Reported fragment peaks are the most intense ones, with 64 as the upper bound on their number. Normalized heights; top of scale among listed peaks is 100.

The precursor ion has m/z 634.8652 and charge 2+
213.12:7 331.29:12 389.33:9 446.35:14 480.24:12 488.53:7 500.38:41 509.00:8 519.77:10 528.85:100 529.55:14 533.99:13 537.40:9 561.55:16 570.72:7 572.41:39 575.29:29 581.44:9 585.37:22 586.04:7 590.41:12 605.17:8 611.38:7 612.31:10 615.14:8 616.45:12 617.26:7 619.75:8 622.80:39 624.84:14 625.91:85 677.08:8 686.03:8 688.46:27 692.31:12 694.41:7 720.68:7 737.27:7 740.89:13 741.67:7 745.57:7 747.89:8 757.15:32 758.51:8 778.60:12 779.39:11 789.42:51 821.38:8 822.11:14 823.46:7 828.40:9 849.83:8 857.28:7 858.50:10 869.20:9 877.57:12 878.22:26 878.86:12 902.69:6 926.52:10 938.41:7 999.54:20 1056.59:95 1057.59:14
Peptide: VLGPITLEDGVR
Reliability: confident
Modified residues: none
Error: +1.8 ppm
Cleavages seen: 8 of 11
Neutral mass: 1267.716 Da
Residues the ladder does not order: P4-I5, G10-R12
Fragment matches:
213.12 7 b2
331.29 12 y3
389.33 9 ?
446.35 14 y4
480.24 12 b5
488.53 7 ?
500.38 41 y9^2+
509.00 8 ?
519.77 10 ?
528.85 100 y10^2+
529.55 14 ?
533.99 13 ?
537.40 9 ?
561.55 16 ?
570.72 7 ?
572.41 39 ?
575.29 29 y5
581.44 9 b6
585.37 22 y11^2+
586.04 7 ?
590.41 12 ?
605.17 8 ?
611.38 7 ?
612.31 10 ?
615.14 8 ?
616.45 12 ?
617.26 7 ?
619.75 8 ?
622.80 39 ?
624.84 14 ?
625.91 85 precursor-H2O^2+
677.08 8 ?
686.03 8 ?
688.46 27 y6
692.31 12 ?
694.41 7 b7
720.68 7 ?
737.27 7 ?
740.89 13 ?
741.67 7 ?
745.57 7 ?
747.89 8 ?
757.15 32 ?
758.51 8 ?
778.60 12 ?
779.39 11 ?
789.42 51 y7
821.38 8 ?
822.11 14 ?
823.46 7 b8
828.40 9 ?
849.83 8 ?
857.28 7 ?
858.50 10 ?
869.20 9 ?
877.57 12 ?
878.22 26 ?
878.86 12 ?
902.69 6 ?
926.52 10 ?
938.41 7 b9
999.54 20 y9
1056.59 95 y10
1057.59 14 y10 M+1

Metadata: The study covers Bathymodiolus thermophilus and Bathymodiolus azoricus. Sample details: material: gill tissue. enzyme=trypsin. Fragment masses are of low resolution, good to about 0.5 m/z.